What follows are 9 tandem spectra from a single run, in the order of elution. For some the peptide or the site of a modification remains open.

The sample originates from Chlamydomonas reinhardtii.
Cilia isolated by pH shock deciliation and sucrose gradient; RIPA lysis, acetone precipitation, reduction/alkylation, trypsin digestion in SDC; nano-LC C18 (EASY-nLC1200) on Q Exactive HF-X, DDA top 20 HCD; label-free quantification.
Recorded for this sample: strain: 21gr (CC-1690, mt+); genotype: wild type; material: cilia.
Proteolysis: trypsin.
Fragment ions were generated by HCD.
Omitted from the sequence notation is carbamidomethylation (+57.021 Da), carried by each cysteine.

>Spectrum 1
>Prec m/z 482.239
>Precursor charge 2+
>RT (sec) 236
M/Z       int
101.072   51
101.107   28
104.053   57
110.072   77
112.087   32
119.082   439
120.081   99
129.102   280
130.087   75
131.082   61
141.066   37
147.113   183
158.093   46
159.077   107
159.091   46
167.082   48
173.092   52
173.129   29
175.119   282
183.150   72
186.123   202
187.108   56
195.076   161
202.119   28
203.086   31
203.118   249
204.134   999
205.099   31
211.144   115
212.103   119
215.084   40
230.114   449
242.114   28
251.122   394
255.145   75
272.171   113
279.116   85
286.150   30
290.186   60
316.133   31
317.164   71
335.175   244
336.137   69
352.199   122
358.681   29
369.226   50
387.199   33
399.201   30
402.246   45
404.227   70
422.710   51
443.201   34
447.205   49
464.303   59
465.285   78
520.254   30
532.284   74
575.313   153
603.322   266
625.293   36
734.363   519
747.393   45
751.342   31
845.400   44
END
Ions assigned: immonium Q 101.072 | immonium M 104.053 | immonium R-NH3 112.087 | y1-NH3 158.093 | y1 175.119 | a2 202.119 | b2-H2O 212.103 | b2 230.114 | y2-NH3 286.150 | y6-H2O²⁺ 358.681 | y3-NH3 387.199 | y3 404.227 | y7-H2O²⁺ 422.710 | y4 532.284 | y5 603.322 | y6 734.363 | y7-NH3 845.400
Likeliest peptide: TQMAQTQR
Assignment confidence: probable
Other candidates: none
Chemical formula: C37H66N14O14S
Taxon: Chlamydomonas reinhardtii
Order not fixed by the main ion series: T1-Q2, T6-Q7

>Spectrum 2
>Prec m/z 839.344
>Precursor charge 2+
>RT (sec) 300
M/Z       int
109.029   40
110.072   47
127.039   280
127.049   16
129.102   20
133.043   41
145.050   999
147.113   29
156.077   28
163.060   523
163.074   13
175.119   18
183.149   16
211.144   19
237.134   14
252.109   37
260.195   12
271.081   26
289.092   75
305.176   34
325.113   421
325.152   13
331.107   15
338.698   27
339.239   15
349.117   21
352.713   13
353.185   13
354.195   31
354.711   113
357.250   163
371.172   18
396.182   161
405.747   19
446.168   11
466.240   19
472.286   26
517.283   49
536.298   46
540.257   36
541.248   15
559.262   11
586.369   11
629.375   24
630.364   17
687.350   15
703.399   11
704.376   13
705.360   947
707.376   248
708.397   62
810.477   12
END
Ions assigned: no ion series assigned
Likeliest peptide: unassigned

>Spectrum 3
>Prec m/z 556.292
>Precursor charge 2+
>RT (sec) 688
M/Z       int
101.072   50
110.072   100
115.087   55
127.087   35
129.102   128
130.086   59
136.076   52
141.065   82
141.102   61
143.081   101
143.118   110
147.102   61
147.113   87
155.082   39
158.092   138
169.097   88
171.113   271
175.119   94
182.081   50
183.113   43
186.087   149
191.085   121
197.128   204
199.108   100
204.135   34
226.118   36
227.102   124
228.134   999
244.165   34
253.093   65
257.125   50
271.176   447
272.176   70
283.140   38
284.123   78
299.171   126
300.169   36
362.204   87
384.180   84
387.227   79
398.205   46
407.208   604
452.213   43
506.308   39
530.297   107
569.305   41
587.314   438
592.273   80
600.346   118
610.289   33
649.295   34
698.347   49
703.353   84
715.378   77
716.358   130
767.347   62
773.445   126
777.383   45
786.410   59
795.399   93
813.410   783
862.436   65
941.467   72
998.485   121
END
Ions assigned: no ion series assigned
Likeliest peptide: unassigned

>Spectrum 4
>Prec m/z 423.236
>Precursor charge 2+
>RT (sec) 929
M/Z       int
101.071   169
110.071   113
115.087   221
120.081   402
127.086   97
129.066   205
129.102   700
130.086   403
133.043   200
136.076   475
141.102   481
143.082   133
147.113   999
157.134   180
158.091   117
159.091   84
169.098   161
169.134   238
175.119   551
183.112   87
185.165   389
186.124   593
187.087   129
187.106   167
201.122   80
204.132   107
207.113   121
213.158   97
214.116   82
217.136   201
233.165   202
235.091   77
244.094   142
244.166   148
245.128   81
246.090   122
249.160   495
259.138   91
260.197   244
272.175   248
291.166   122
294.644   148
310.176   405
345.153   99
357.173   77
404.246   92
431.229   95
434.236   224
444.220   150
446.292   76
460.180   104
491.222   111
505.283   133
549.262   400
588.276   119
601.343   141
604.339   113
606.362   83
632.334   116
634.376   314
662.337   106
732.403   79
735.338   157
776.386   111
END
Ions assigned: no ion series assigned
Likeliest peptide: unidentified

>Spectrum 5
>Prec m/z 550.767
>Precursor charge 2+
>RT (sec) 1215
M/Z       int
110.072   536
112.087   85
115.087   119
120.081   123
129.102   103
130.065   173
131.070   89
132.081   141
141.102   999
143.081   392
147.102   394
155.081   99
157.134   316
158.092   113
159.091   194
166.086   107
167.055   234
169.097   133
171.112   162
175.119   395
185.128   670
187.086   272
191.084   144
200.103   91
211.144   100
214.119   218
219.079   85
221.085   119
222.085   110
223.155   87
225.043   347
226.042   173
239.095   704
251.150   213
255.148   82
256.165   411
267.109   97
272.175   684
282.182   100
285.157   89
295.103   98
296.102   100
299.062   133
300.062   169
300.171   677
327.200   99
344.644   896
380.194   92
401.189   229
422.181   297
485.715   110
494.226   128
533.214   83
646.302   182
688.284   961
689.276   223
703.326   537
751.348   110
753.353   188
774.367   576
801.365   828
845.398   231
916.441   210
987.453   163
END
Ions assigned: immonium H 110.072 | immonium R-NH3 112.087 | y1-NH3 158.092 | immonium W 159.091 | y1 175.119 | y4-H2O²⁺ 267.109 | a2 272.175 | b2 300.171 | y5²⁺ 344.644 | int LHE 380.194 | y6²⁺ 401.189 | y3 422.181 | y7-NH3²⁺ 485.715 | y7²⁺ 494.226 | y4-H2O 533.214 | y5 688.284 | y6 801.365 | y7 987.453
Likeliest peptide: LWLHESCR
Assignment confidence: possible
Other candidates: none

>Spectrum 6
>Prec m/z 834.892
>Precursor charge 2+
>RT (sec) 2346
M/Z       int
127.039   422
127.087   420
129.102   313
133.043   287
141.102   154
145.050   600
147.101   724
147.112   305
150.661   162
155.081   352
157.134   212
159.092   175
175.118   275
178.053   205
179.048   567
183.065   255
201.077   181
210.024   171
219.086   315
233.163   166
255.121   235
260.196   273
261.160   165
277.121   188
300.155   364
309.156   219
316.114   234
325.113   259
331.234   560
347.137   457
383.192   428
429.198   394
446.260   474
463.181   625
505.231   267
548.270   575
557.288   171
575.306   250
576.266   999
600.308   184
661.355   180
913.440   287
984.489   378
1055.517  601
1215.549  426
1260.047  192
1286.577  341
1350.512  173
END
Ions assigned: a2 127.087 | immonium C(cam) 133.043 | b2 155.081 | y1 175.118 | int LDA 300.155 | b4 383.192 | y8 913.440 | y9 984.489 | y10 1055.517 | y11 1215.549 | y12 1286.577
Likeliest peptide: GPLDACAAQSASEHVR
Assignment confidence: probable
Other candidates: none
Chemical formula: C67H109N23O25S
Taxon: Chlamydomonas reinhardtii
Order not fixed by the main ion series: G1-P2, L3-D4, Q9-V15

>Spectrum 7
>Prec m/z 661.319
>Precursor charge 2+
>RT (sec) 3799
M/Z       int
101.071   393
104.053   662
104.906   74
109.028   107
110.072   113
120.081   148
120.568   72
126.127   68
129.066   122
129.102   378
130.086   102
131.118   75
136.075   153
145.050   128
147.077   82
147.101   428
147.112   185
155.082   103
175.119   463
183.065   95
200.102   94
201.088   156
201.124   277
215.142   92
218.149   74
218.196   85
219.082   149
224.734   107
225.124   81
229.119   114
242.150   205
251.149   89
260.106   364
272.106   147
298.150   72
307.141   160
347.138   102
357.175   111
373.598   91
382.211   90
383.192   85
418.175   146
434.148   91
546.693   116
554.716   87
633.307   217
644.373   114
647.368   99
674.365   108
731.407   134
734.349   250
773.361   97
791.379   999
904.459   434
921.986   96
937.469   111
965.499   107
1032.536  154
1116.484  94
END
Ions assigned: immonium Q 101.071 | immonium M 104.053 | y1 175.119 | b3-H2O 272.106 | int SMQ 347.138 | b4 418.175 | y6 633.307 | y7 734.349 | y8-H2O 773.361 | y8 791.379 | y9 904.459 | y10 1032.536
Likeliest peptide: ASMQLGTGGASWR
Assignment confidence: probable
Other candidates: none
Chemical formula: C55H88N18O18S
Taxon: Chlamydomonas reinhardtii
Order not fixed by the main ion series: A1-M3, G8-W12

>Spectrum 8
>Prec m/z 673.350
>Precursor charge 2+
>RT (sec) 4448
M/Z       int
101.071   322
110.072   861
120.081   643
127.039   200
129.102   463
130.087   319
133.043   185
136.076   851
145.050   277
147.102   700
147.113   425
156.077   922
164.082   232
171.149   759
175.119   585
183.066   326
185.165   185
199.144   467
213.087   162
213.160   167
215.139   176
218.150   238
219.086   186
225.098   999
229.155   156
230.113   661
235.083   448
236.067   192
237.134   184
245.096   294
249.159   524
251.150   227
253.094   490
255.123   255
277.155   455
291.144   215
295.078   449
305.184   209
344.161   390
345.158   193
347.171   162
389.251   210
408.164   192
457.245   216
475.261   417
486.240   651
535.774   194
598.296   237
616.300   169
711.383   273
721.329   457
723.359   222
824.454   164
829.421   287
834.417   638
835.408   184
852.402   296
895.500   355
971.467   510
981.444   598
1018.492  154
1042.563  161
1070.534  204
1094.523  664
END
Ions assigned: no ion series assigned
Likeliest peptide: not identified
Seems to contain ions of: RQPTDLIAFSAK [z=2] - y1 147.113 | y2 218.150 | y3 305.184 | b5 598.296 | b6 711.383 | b8 895.500 | b9 1042.563

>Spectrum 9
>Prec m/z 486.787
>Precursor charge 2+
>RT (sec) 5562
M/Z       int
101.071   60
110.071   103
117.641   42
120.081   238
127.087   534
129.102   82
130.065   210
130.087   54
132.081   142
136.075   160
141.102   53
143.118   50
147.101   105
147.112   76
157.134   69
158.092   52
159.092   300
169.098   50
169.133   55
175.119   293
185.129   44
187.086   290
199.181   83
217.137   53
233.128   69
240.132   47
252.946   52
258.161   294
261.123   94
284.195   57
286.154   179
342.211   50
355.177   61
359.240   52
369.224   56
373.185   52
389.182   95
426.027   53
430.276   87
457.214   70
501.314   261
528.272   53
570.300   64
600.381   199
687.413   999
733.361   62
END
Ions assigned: int AL-CO 157.134 | y1-NH3 158.092 | immonium W 159.092 | y1 175.119 | int AL 185.129 | a2 258.161 | b2 286.154 | y3-NH3 342.211 | b3-H2O 355.177 | y3 359.240 | b3 373.185 | y4 430.276 | y5 501.314 | y6 600.381 | y7 687.413
Likeliest peptide: VWSVAAALR
Assignment confidence: confident
Other candidates: none
Chemical formula: C45H73N13O11
Taxon: Chlamydomonas reinhardtii
Order not fixed by the main ion series: V1-W2, A7-L8